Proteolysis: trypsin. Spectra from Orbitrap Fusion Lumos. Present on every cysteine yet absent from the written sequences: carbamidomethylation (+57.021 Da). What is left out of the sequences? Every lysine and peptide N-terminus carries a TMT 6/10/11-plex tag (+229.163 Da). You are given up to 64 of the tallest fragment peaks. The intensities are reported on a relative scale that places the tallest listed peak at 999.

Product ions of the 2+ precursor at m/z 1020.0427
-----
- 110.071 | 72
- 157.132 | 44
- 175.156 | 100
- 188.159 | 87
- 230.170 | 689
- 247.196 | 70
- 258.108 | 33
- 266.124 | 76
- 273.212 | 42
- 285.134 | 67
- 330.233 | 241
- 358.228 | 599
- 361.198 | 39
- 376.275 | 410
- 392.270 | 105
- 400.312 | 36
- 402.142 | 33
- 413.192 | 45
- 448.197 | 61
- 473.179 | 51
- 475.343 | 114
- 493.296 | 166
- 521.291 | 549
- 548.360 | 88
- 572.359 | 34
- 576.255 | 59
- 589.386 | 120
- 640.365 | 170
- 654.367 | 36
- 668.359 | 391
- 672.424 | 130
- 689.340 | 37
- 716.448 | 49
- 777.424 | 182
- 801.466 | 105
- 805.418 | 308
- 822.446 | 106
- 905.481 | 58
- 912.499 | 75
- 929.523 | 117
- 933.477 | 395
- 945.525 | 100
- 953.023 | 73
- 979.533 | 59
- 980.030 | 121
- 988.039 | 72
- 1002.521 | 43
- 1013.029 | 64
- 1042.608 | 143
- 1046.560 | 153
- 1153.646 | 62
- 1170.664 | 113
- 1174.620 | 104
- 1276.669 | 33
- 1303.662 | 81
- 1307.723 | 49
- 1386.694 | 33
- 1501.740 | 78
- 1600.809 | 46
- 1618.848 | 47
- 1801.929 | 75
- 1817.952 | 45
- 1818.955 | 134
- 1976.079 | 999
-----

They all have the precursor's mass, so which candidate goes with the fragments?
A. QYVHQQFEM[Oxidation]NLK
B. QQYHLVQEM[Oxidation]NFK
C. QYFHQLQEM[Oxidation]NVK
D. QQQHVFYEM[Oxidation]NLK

Chosen: C (QYFHQLQEM[Oxidation]NVK). Matches among the b and y ions: 3 for A, 2 for B, 11 for C and 2 for D.

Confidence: 0.99
Marked peaks: imm(H) 110.071; tag ion 230.170; int(QE) 258.108; int(HQ) 266.124; int(FH) 285.134; a1 330.233; b1 358.228; y1 376.275; int(FHQ) 413.192; int(YFH) 448.197; y2 475.343; a2 493.296; b2 521.291; y3-NH3 572.359; int(YFHQ) 576.255; y3 589.386; a3 640.365; b3 668.359; y4-CH4SO 672.424; a4 777.424; y5-CH4SO 801.466; b4 805.418; a5 905.481; y6-CH4SO 929.523; b5 933.477; p-CH4SO^2 988.039; y7-CH4SO 1042.608; b6 1046.560; y8-CH4SO 1170.664; b7 1174.620; b8 1303.662; y9-CH4SO 1307.723; b9-CH4SO 1386.694